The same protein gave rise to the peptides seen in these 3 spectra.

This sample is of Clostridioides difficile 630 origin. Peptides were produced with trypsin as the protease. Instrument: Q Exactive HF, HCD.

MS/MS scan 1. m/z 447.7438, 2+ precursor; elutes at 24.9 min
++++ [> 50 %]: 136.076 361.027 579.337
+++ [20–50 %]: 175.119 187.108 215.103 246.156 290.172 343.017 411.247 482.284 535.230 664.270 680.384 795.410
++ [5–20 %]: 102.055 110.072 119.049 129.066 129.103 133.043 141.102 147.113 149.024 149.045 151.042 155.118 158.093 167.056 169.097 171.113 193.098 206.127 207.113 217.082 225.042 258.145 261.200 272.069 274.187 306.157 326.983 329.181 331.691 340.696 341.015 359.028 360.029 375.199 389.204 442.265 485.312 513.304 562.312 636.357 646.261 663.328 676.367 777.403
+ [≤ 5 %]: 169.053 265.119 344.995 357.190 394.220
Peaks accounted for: 175.119 = y1, 274.187 = y2, 411.247 = y3, 482.284 = y4, 579.337 = y5, 290.172 = y5^2+, 680.384 = y6, 340.696 = y6^2+, 795.410 = y7, 215.103 = b2, 158.093 = y1-NH3, 394.220 = y3-NH3, 562.312 = y5-NH3, 331.691 = y6-H2O^2+, 777.403 = y7-H2O, 389.204 = y7-H2O^2+, 187.108 = a2, 141.102 = internal PA-CO, 169.097 = internal PA, 217.082 = internal DT, 306.157 = internal PAH, 110.072 = Imm-H
Putative peptide: VDTPAHVR 99%

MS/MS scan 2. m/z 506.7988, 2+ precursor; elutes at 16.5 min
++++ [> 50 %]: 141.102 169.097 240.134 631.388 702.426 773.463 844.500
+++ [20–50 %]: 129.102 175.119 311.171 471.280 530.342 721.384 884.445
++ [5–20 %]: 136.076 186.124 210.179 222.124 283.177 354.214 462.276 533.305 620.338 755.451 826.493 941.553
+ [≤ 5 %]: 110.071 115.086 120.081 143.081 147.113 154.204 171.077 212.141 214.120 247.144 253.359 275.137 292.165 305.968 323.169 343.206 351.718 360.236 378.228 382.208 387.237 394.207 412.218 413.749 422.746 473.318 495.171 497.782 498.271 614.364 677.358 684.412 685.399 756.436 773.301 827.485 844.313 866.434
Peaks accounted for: 175.119 = y1, 360.236 = y2, 473.318 = y3, 530.342 = y4, 631.388 = y5, 702.426 = y6, 351.718 = y6^2+, 773.463 = y7, 387.237 = y7^2+, 844.500 = y8, 941.553 = y9, 471.280 = y9^2+, 169.097 = b2, 240.134 = b3, 311.171 = b4, 382.208 = b5, 343.206 = y2-NH3, 614.364 = y5-NH3, 684.412 = y6-H2O, 685.399 = y6-NH3, 755.451 = y7-H2O, 756.436 = y7-NH3, 378.228 = y7-H2O^2+, 826.493 = y8-H2O, 413.749 = y8-H2O^2+, 462.276 = y9-H2O^2+, 222.124 = b3-H2O, 141.102 = a2, 212.141 = a3, 283.177 = a4, 354.214 = a5, 115.086 = internal AA-CO, 143.081 = internal AA, 214.120 = internal AAA, 412.218 = internal PAAAT
Putative peptide: APAAATGIK[+57.0215]R 90%

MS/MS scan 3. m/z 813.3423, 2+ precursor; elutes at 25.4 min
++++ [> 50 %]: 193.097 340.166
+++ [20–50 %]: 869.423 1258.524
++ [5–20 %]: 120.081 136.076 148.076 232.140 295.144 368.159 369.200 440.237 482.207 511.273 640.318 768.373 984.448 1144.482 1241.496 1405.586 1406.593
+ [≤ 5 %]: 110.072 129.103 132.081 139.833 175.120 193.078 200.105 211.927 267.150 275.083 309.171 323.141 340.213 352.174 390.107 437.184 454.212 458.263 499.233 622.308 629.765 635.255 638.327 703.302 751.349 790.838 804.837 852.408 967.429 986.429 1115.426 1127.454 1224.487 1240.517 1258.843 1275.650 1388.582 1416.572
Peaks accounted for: 175.120 = y1, 232.140 = y2, 369.200 = y3, 440.237 = y4, 511.273 = y5, 640.318 = y6, 768.373 = y7, 869.423 = y8, 984.448 = y9, 1144.482 = y10, 1258.524 = y11, 629.765 = y11^2+, 1405.586 = y12, 703.302 = y12^2+, 368.159 = b2, 482.207 = b3, 352.174 = y3-NH3, 622.308 = y6-H2O, 751.349 = y7-NH3, 852.408 = y8-NH3, 967.429 = y9-NH3, 1127.454 = y10-NH3, 1240.517 = y11-H2O, 1241.496 = y11-NH3, 1388.582 = y12-NH3, 193.097 = a1, 340.166 = a2, 454.212 = a3, 804.837 = p-NH3^2+, 275.083 = internal NC[+57.0215], 390.107 = internal NC[+57.0215]D, 110.072 = Imm-H, 120.081 = Imm-F, 136.076 = Imm-Y, 1406.593 = y12 iso1
Putative peptide: [+57.0215]-YFNC[+57.0215]DTQEAAHGR 85%; another sequence or form 15%

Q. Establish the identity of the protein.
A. Ferredoxin/flavodoxin oxidoreductase,beta subunit (CD630_01170, Q18CK7).

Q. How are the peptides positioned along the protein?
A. YFNCDTQEAAHGR (59-71), APAAATGIKR (72-81), VDTPAHVR (178-185).

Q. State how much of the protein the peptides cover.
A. 31 of 250 residues; coverage 12%.